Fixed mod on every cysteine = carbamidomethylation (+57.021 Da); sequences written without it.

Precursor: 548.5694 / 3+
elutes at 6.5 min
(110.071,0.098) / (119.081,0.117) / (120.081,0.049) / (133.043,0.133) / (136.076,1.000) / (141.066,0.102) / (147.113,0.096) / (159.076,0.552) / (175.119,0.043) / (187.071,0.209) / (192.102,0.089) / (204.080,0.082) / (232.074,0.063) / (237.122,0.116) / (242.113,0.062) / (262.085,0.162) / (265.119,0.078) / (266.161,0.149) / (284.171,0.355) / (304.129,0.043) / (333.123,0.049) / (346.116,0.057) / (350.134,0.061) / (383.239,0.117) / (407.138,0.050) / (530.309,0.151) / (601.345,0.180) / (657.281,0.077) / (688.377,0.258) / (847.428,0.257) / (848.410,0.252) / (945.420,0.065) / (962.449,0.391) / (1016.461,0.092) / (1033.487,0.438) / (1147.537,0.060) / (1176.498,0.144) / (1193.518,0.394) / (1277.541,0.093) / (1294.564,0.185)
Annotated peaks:
y1 +K 147.113
y2 +H 284.171
y3 +V 383.239
y4 +F 530.309
y5 +A 601.345
y6 +S 688.377
y7 +C 848.410
y8 +N 962.449
y9 +A 1033.487
y10 +C 1193.518
y11 +T 1294.564
b2 +DA 187.071
b3 +Y 350.134
y2-H2O 266.161
y8-NH3 945.420
y9-NH3 1016.461
y10-NH3 1176.498
y11-NH3 1277.541
a2 159.076
internal CA-CO 204.080
internal CA 232.074
internal YT-CO 237.122
internal TC 262.085
internal YT 265.119
internal TCA 333.123
internal CAN 346.116
H immonium 110.071
F immonium 120.081
C(cam) immonium 133.043
Y immonium 136.076
Rank 1: DAYTCANCSAFVHK - 99%
PTMs: only the fixed ones
Calculated monoisotopic mass: 1642.6868 Da
Error: -0.3 ppm
Cleavages seen: 12 of 13
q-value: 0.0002

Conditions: Conditions of this sample: material: cells. Protein digestion was performed with trypsin. Mass spectrometer: Orbitrap Fusion Lumos.